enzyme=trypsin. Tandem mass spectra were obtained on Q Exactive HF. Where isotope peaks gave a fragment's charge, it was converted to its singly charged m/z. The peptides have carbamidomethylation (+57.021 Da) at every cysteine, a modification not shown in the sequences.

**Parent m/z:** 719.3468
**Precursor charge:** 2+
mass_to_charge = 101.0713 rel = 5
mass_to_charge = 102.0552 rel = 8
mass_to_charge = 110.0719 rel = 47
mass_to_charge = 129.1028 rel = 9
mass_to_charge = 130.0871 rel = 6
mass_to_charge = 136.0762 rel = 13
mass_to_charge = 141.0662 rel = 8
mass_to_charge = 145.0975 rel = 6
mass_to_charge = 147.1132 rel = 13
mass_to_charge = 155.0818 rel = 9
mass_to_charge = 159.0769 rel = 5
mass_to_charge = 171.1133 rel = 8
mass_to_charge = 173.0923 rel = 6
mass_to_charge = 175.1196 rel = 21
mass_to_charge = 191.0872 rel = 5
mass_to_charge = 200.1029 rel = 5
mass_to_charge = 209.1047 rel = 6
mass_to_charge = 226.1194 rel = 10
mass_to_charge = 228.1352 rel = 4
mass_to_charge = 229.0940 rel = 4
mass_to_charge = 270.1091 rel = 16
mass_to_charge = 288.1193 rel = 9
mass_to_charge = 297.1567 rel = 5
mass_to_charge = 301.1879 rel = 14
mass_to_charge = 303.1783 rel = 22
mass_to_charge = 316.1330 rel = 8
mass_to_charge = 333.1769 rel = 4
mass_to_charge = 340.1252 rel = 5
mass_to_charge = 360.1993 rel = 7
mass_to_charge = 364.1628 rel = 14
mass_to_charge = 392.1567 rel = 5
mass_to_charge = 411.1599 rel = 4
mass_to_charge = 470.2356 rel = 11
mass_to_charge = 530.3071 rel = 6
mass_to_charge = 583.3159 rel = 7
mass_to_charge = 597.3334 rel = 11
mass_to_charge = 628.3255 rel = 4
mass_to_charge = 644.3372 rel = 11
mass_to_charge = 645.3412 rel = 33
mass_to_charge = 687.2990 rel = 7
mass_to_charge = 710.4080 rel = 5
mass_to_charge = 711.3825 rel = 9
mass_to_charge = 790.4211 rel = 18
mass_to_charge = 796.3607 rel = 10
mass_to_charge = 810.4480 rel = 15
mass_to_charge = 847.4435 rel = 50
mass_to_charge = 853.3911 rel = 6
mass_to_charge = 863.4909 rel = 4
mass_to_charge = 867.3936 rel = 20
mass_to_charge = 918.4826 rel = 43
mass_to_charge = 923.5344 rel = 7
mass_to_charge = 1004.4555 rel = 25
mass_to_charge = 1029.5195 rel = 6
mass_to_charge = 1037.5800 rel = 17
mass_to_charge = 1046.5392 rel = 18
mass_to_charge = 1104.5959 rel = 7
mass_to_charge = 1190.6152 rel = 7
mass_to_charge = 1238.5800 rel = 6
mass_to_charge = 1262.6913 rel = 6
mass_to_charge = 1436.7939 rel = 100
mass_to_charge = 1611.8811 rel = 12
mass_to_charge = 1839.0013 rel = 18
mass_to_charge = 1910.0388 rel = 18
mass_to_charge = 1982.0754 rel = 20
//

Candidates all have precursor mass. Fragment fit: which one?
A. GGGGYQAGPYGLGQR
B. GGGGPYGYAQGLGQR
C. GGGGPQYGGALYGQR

GGGGYQAGPYGLGQR, choice A. Match counts for b and y ions: 10 for A, 5 for B and 4 for C.

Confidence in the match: very high
Annotation: 847.4435 = y8, 918.4826 = y9, 303.1783 = y2, 175.1196 = y1, 1046.5392 = y10, 790.4211 = y7, 364.1628 = a5, 136.0762 = imm Y, 226.1194 = internal AGP, 360.1993 = y3, 530.3071 = y5, 1029.5195 = y10-NH3, 101.0713 = imm Q, 392.1567 = b5, 228.1352 = internal GLG, 229.0940 = b4